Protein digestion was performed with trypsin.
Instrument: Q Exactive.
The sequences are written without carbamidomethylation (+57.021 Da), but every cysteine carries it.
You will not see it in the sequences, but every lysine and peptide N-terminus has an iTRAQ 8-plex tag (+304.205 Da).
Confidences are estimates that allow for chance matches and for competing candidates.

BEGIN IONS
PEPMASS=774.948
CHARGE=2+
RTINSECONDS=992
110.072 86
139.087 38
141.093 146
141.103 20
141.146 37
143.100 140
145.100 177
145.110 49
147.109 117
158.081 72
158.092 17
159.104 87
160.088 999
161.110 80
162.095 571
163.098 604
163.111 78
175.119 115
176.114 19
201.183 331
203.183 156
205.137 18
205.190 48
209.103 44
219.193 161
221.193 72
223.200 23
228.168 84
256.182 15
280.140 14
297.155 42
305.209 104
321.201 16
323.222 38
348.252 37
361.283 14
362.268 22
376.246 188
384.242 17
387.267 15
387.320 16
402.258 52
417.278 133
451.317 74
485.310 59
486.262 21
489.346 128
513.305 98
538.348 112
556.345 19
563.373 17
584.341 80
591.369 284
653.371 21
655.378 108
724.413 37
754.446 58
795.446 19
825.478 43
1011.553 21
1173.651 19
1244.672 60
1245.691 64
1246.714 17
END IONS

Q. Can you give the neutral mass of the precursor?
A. Applying (m/z − 1.00728) × 2 yields 1547.881 Da.

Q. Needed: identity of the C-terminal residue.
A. K, lysine.

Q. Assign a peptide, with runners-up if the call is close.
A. AHAAVAADSK
Estimated confidence: confident
Competing matches: none found

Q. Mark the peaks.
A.
451.317: y1
538.348: y2
653.371: y3
724.413: y4
795.446: y5
1173.651: y9
376.246: b1
513.305: b2
584.341: b3
655.378: b4
754.446: b5
825.478: b6
1011.553: b8
348.252: a1
485.310: a2
556.345: a3
110.072: imm(H)
305.209: intact tag

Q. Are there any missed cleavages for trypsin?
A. The peptide contains none.